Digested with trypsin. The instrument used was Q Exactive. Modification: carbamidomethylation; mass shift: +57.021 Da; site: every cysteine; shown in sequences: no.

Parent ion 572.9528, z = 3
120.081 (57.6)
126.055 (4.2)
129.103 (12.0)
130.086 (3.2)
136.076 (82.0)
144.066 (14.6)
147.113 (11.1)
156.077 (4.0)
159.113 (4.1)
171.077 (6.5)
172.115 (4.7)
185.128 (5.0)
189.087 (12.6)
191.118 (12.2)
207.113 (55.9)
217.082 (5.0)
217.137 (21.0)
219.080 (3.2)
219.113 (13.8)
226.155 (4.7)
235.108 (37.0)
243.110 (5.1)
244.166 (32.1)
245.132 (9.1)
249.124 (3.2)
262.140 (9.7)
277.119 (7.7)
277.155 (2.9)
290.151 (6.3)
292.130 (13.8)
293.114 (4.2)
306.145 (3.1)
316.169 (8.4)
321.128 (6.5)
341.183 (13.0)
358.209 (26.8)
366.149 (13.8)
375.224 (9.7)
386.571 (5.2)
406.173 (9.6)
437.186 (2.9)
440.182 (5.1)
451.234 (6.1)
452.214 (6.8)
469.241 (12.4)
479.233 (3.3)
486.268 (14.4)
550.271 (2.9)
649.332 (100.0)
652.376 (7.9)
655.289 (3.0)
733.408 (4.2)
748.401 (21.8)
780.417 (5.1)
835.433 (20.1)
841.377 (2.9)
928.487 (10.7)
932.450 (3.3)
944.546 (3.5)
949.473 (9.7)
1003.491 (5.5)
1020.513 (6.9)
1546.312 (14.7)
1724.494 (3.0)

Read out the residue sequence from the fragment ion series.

The precursor sits at m/z 572.9528 with charge 3+, so the neutral mass is 1715.837 Da.

y fragments, read from the C-terminus, starting with one water and one proton (19.018):
y1 147.113: +128.095 = K
y2 244.166: +97.053 = P
y3 358.209: +114.043 = N
y4 486.268: +128.059 = Q
y5 649.332: +163.064 = Y
y6 748.401: +99.069 = V
y7 835.433: +87.032 = S
y8 949.473: +114.040 = N
y9 1020.513: +71.040 = A
Intact peptide (MH+) less the final y ion: 696.33 = a gap, not read here

b ions: N-terminus first, starting mass one proton (1.007):
b2 235.108: +234.101 = possibly A + Y, or F + S, or H + P (order not shown)
b3 366.149: +131.041 = M
b4 479.233: +113.084 = L/I
b5 550.271: +71.038 = A

Across the two ladders, b 550.271 to the complement of y 1020.513: 147.07 = F

The steps fix {234.101}MLAFANSVYQNPK, where a mass stands for residues that they leave open. Any L could be I.

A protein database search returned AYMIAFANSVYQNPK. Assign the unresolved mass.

The gap of 234.101 is AY, calculated 234.100.
Its calculated mass is 1715.834 Da, and the precursor gives 1715.837.

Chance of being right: 99%
Peaks accounted for: imm. F at 120.081, y1-18 at 129.103, y1-17 at 130.086, imm. Y at 136.076, y1 at 147.113, internal IA at 185.128, internal AF-28 at 191.118, a2 at 207.113, internal MI-28 at 217.137, internal AF at 219.113, y2-18 at 226.155, b2 at 235.108, internal QN at 243.110, y2 at 244.166, internal MI at 245.132, internal AFA at 290.151, internal YQ at 292.130, internal MIA at 316.169, y3-17 at 341.183, y3 at 358.209, b3 at 366.149, internal YQN at 406.173, a4 at 451.234, y4-17 at 469.241, b4 at 479.233, y4 at 486.268, b5 at 550.271, y5 at 649.332, y6 at 748.401, y7 at 835.433, y8-17 at 932.450, y8 at 949.473, y9-17 at 1003.491, y9 at 1020.513